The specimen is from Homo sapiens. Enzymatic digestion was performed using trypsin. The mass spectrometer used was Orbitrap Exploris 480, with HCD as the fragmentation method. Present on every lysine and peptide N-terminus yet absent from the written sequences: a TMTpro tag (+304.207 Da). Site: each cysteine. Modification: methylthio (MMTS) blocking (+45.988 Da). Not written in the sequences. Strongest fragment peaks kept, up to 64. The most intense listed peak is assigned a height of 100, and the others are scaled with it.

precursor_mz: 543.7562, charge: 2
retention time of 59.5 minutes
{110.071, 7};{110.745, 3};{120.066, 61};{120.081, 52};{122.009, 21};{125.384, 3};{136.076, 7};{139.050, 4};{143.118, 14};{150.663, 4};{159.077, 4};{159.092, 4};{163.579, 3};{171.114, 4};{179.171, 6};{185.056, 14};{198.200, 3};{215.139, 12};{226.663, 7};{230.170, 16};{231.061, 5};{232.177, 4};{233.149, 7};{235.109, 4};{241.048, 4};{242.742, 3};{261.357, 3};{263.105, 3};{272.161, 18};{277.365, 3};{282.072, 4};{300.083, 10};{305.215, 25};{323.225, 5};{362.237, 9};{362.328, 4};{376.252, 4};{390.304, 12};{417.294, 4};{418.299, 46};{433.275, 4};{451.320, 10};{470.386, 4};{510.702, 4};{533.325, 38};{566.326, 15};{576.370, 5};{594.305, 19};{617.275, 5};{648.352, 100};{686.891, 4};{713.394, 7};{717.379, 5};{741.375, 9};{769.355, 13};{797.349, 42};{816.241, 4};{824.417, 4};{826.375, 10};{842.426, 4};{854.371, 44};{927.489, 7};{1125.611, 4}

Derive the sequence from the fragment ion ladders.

From precursor m/z 543.7562 and charge 2+, the neutral mass comes to 1085.498 Da.

Beginning at a proton (1.007), read the b ions from the N-terminus:
b1 418.299: +417.292 = L/I with the terminal +304.21
b2 533.325: +115.026 = D
b3 648.352: +115.027 = D
b4 797.349: +148.997 = C(+45.99)
b5 854.371: +57.022 = G
Between the last b ion and the whole peptide (MH+ - H2O): 214.12 = a gap that fits L/I + T (order open)

That gives LDDCG[214.12]; these steps do not settle the rest. I and L are not distinguished.

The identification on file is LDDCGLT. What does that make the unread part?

214.12 = LT (calculated 214.132)
Its calculated mass is 1085.506 Da, and the precursor gives 1085.498.

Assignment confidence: 0.98
Fragment ions: {"b3": 648.352, "y1": 120.066, "b1": 418.299, "b5": 854.371, "b4": 797.349, "b2": 533.325, "tag ion": 305.215, "y3-H2O": 272.161, "int. GL-CO": 143.118, "a4": 769.355, "a1": 390.304, "y2-H2O": 215.139, "a5": 826.375, "y2": 233.149, "int. DD": 231.061, "int. GL": 171.114}